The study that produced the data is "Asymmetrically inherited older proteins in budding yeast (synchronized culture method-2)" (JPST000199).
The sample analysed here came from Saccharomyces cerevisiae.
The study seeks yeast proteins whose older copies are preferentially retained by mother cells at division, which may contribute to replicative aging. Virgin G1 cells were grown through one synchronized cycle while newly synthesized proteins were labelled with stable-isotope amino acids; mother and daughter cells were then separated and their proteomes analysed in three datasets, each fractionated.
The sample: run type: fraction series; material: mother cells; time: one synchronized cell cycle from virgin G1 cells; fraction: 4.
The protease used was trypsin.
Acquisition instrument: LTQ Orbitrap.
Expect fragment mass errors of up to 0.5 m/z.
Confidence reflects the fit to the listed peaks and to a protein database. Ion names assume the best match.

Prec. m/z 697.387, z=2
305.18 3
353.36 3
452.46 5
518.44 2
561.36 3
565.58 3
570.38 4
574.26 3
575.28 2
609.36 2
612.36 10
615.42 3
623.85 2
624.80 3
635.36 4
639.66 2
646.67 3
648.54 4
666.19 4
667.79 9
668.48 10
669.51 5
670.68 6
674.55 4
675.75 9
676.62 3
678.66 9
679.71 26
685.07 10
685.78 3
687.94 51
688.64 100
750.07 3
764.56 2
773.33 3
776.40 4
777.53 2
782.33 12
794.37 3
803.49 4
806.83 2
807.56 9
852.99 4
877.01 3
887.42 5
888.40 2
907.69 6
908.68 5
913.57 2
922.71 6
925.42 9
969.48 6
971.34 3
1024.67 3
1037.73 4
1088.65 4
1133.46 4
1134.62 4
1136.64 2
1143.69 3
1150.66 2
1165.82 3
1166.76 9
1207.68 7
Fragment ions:
353.36  y3
452.46  y4
565.58  y5
570.38  b5-NH3
679.71  y6
688.64  parent-H2O++
807.56  y8
925.42  b9-NH3
1024.67  b10-NH3
1037.73  y10
1136.64  b11-H2O
1166.76  y11
Peptide candidates:
1. QVEETGANIVLSK[Label:13C(6)] (prob. 99%)
Explained intensity: 39% | Cleavages seen: 7 of 12 | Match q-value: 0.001 | From protein: T-complex protein 1 subunit eta (CCT7, P42943) | Position in protein: 284-296 | Species: Saccharomyces cerevisiae | Precursor neutral mass: 1392.759 Da